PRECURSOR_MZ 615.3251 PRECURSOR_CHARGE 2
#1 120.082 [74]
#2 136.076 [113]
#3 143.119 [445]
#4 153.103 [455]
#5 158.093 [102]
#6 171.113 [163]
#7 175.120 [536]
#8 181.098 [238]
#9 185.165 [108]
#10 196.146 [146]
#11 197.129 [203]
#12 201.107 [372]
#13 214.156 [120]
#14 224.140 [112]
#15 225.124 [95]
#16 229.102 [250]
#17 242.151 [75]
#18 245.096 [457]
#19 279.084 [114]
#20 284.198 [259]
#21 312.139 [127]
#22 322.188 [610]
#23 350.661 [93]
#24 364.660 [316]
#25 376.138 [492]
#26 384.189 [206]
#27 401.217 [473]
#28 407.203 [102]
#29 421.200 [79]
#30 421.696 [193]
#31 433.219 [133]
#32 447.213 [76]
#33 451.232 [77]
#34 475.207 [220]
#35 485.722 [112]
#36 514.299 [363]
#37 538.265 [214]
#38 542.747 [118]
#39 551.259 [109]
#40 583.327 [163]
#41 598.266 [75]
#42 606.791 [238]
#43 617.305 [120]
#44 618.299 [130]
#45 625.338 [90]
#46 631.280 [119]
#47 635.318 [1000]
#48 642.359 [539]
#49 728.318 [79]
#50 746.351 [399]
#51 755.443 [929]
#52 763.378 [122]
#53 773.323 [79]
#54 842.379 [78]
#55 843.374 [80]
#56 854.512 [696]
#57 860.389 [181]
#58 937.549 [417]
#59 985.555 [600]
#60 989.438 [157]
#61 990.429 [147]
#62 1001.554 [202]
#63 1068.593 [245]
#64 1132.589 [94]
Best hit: PM[+15.9949]MVLQLPER [90%] / PMM[+15.9949]VLQLPER [10%]
The peaks do not settle the modification site.
Modifications: oxidation on M2 | Molecular formula: C53H92N14O15S2 | Calculated mass: 1228.6308 Da | Error: +3.9 ppm | Explained intensity: 43% | Bond coverage: 8 of 9 | Protein's organism: Homo sapiens | Order not shown by the fragments: P8-E9
Peak annotations, assuming the first: y1+ at 175.120, y3+ at 401.217, y4+ at 514.299, y5+ at 642.359, y6+ at 755.443, y7+ at 854.512, y8+ at 985.555, y9+ at 1132.589, b2+ at 245.096, b3+ at 376.138, b4+ at 475.207, y1-NH3+ at 158.093, y3-NH3+ at 384.189, y5-NH3+ at 625.338, y9-CH4SO+ at 1068.593, b2-CH4SO+ at 181.098, b3-CH4SO+ at 312.139, a4+ at 447.213, p-CH4SO++ at 583.327

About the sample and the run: Source species: Homo sapiens. Frag. method: HCD.